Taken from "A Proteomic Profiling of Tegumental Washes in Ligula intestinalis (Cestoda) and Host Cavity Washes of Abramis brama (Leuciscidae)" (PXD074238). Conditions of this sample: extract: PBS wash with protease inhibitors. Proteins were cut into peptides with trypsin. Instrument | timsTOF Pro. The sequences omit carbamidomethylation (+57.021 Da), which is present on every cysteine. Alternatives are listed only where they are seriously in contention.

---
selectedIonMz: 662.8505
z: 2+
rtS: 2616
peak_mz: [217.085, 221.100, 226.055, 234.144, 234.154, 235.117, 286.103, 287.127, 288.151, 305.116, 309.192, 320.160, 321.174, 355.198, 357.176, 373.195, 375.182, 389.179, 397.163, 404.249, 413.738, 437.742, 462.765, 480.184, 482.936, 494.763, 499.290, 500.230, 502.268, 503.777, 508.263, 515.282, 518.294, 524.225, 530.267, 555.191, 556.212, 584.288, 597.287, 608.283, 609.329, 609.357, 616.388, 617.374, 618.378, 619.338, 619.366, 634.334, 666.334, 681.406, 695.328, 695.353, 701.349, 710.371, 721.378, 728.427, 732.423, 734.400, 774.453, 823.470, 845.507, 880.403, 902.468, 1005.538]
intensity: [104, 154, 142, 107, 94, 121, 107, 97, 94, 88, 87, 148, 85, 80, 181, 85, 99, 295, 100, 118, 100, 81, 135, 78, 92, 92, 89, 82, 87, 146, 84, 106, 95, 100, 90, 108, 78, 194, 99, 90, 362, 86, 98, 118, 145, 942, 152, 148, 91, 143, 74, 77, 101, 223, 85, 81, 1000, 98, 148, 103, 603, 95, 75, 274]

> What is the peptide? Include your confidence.
GYVCIITNVASK
Confidence: 0.99

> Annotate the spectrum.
{"y7": 732.423, "y6": 619.338, "y8": 845.507, "y9": 1005.538, "b3": 320.160, "y11^2+": 634.334, "y4": 404.249, "y2": 234.144, "y5": 518.294, "y9-NH3^2+": 494.763}